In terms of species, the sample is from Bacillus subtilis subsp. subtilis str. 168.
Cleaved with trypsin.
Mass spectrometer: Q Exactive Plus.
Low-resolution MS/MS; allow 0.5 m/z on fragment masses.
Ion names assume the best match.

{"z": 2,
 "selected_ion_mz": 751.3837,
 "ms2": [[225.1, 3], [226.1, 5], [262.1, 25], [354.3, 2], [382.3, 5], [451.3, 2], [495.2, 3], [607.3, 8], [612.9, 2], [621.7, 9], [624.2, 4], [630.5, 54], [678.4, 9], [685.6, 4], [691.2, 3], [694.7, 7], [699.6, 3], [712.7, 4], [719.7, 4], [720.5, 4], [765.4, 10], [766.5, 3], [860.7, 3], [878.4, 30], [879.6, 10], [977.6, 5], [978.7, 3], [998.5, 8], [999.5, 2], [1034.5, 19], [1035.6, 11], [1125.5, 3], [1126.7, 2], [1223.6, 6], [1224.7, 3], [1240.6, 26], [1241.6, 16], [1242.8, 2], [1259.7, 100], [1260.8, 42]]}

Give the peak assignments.
225.1 → b2-H2O
226.1 → b2-NH3
262.1 → y2
451.3 → b4-NH3
630.5 → y12(2+)
678.4 → y6
765.4 → y7
766.5 → y7 isotope
878.4 → y8
879.6 → y8 isotope
977.6 → y9
1034.5 → y10
1035.6 → y10 isotope
1125.5 → b11
1126.7 → b11 isotope
1223.6 → b12-NH3
1224.7 → b12-NH3 isotope
1240.6 → b12
1259.7 → y12
1260.8 → y12 isotope

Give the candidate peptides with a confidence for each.
NKPQGVLSATEDSR (99%)